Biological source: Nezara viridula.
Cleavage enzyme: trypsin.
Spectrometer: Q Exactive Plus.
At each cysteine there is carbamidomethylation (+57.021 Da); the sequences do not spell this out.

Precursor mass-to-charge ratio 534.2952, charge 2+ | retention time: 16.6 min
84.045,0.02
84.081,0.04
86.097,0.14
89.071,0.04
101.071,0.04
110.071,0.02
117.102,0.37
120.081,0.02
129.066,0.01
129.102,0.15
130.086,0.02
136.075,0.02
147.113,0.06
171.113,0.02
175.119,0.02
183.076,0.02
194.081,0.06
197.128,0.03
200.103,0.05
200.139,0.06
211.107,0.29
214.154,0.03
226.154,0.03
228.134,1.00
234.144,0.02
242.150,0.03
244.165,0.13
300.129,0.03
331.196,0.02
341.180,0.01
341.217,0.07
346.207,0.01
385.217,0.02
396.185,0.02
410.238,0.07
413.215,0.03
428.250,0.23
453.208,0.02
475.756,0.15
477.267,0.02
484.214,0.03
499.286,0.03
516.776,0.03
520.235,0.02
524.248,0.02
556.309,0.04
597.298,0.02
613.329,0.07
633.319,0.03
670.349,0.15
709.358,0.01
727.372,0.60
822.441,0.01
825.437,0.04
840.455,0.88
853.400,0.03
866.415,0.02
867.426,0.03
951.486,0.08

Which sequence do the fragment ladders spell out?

The 2+ precursor ion, m/z 534.2952, has neutral mass 1066.576 Da.

y ions in order from the C-terminus, measured from water plus a proton (19.018):
y1 147.113: +128.095 = K
y2 244.165: +97.052 = P
y3 331.196: +87.031 = S
y4 428.250: +97.054 = P
y5 499.286: +71.036 = A
y6 556.309: +57.023 = G
y7 613.329: +57.020 = G
y8 670.349: +57.020 = G
y9 727.372: +57.023 = G
y10 840.455: +113.083 = L/I
From the final y ion to the whole peptide (MH+): 227.13 = possibly A + R, or L/I + N, or Q + V

The b series goes from the N-terminus, and its starting value is a proton (1.007):
b2 228.134: +227.127 = possibly A + R, or L/I + N, or Q + V
b3 341.217: +113.083 = L/I

What the steps support is (227.127 Da)LGGGGAPSPK; they leave the rest open. L is written for L/I.

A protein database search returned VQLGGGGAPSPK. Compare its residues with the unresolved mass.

227.127 = VQ (calculated 227.127)
Whole peptide: calculated 1066.577 Da, measured 1066.576.

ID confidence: high
Ion assignments: {"Imm-Q-NH3": 84.045, "Imm-K-NH3": 84.081, "Imm-L/I": 86.097, "Imm-Q": 101.071, "GA internal": 129.066, "y1-H2O": 129.102, "y1-NH3": 130.086, "y1": 147.113, "LG internal": 171.113, "a2": 200.139, "b2-NH3": 211.107, "QL-CO internal": 214.154, "y2-H2O": 226.154, "b2": 228.134, "QL internal": 242.150, "y2": 244.165, "y3": 331.196, "b3": 341.217, "y4-H2O": 410.238, "y4": 428.250, "y11-H2O++": 475.756, "y5": 499.286, "y6": 556.309, "y7": 613.329, "y8": 670.349, "y9-H2O": 709.358, "y9": 727.372, "y10-H2O": 822.441, "y10": 840.455, "y11-NH3": 951.486}